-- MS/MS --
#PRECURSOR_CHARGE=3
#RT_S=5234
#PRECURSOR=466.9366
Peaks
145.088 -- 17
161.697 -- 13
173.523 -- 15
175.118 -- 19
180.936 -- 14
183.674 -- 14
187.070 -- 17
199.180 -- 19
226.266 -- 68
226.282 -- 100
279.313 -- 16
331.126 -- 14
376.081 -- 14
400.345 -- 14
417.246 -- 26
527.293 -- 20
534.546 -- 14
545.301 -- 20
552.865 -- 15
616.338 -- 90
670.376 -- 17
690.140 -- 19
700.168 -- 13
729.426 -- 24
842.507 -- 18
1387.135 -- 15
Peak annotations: 175.118: y1 +R, 417.246: y3 +IE, 545.301: y4 +Q, 616.338: y5 +A, 729.426: y6 +L, 842.507: y7 +L, 670.376: b6, 527.293: y4-H2O, 199.180: a2, 331.126: int. DSQ
Proposed sequence: IIDSQLLAQIER [99%]
Modified residues: none
Calculated mass: 1397.7878 Da
Mass error: +0.1 ppm
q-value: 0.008
Source protein: Coatomer subunit gamma (CHLRE_06g310750v5, A0A2K3DRN1)
Precursor neutral mass: 1397.788 Da
Order not shown by the fragments: I1-Q5, I10-E11

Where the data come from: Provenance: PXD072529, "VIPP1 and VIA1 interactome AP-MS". Species listed for the study: Synechocystis sp. PCC 6803 and Chlamydomonas reinhardtii. The digesting enzyme was trypsin. Which fragmentation method? HCD.